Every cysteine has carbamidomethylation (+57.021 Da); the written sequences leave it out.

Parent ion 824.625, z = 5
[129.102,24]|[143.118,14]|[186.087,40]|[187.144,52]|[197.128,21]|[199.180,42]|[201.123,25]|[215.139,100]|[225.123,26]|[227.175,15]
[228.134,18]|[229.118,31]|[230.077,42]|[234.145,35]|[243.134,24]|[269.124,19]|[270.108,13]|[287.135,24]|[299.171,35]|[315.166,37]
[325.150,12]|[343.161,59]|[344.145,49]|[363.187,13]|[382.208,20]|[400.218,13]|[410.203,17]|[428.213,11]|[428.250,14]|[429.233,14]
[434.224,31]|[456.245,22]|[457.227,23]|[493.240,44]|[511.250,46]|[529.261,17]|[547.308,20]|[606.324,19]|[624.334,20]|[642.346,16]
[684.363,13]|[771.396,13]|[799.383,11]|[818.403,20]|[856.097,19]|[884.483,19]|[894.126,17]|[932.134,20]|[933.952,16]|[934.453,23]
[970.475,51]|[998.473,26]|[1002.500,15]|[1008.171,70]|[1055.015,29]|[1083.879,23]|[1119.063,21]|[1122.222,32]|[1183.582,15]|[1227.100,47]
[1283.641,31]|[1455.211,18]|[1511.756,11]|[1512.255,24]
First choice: ELGQTLIDGGILDDIISEKLEAFNSRYEDLSHLAESK [99%]
Mods: none; Bond coverage: 23 of 36; Protein match: Utrophin (UTRN, P46939); Measured neutral mass: 4118.089 Da; Order taken from the database: E1-L2, G3-Q4, G9-I11, D14-I15, A22-D29, S36-K37
Annotation: y1-H2O (129.102); int. GQ (186.087); int. LI-CO (199.180); int. IS (201.123); a2 (215.139); b2-H2O (225.123); int. LI (227.175); int. GGI (228.134); int. ID (229.118); int. DGG (230.077); y2 (234.145); b2 (243.134); int. GQT-H2O (269.124); int. GQT (287.135); int. LGQ (299.171); int. IDGG (343.161); int. LDD (344.145); y3 (363.187); a4 (400.218); b4-H2O (410.203); b4 (428.213); int. DIIS (429.233); y4 (434.224); int. ILDD (457.227); b5-H2O (511.250); b5 (529.261); y5 (547.308); b6-H2O (624.334); b6 (642.346); y6 (684.363); y7 (771.396); y21³⁺ (818.403); y22³⁺ (856.097); y8 (884.483); y24³⁺ (932.134); y16²⁺ (933.952); y16²⁺+i (934.453); y25³⁺ (970.475); y17²⁺ (998.473); y26³⁺ (1008.171); y18²⁺ (1055.015); y29³⁺ (1083.879); y19²⁺ (1119.063); y30³⁺ (1122.222); y20²⁺ (1183.582); y21²⁺ (1227.100); y22²⁺ (1283.641); y25²⁺ (1455.211); y26²⁺ (1511.756); y26²⁺+i (1512.255)

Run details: Sample source (organism): Homo sapiens. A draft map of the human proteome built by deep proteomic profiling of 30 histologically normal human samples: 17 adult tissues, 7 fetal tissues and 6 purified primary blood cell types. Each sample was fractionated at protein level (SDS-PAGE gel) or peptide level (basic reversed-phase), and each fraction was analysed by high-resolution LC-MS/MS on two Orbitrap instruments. Recorded for this sample: clinical group: histologically normal; time: fetal; material: testis; extract: basic reversed-phase peptide fractionation; method: basic reversed-phase fractionation, LTQ Orbitrap Elite; fraction: 21. The peptides result from digestion with trypsin. Precursor fragmentation: HCD.